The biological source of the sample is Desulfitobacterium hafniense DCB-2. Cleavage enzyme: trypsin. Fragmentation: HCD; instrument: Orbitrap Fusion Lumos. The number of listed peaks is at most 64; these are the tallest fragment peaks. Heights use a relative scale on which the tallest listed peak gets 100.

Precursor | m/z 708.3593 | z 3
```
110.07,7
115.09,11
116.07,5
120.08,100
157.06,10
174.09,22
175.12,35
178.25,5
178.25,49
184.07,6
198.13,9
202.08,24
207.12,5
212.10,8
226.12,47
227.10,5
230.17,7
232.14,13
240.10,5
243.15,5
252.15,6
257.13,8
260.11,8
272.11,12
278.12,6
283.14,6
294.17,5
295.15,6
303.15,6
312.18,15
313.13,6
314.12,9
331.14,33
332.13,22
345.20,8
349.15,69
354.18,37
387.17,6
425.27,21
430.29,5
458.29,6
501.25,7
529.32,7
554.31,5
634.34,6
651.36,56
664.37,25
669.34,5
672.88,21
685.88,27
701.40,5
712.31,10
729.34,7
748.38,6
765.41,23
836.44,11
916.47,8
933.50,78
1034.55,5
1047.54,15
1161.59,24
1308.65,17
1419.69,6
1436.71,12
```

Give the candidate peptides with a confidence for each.
NSFIPQQFNNPANPEIHR (99%)

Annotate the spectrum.
y1 at 175.12; y2 at 312.18; y3 at 425.27; y4 at 554.31; y5 at 651.36; y6 at 765.41; y7 at 836.44; y8 at 933.50; y9 at 1047.54; y10 at 1161.59; y11 at 1308.65; y12 at 1436.71; b2 at 202.08; b3 at 349.15; y2-H2O at 294.17; y2-NH3 at 295.15; y5-NH3 at 634.34; y6-NH3 at 748.38; y8-NH3 at 916.47; y12-NH3 at 1419.69; b2-H2O at 184.07; b3-H2O at 331.14; b3-NH3 at 332.13; b6-H2O at 669.34; a2 at 174.09; int. PQ-CO at 198.13; int. NP at 212.10; int. PQ at 226.12; int. PE at 227.10; int. QQ at 257.13; int. NPA at 283.14; int. PQQ at 354.18; int. PQQF at 501.25; int. PQQFNN at 729.34; imm. H at 110.07; imm. F at 120.08

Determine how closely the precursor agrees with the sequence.
The expected m/z is 708.3521, making the error +10.2 ppm.

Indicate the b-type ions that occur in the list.
b2 and b3.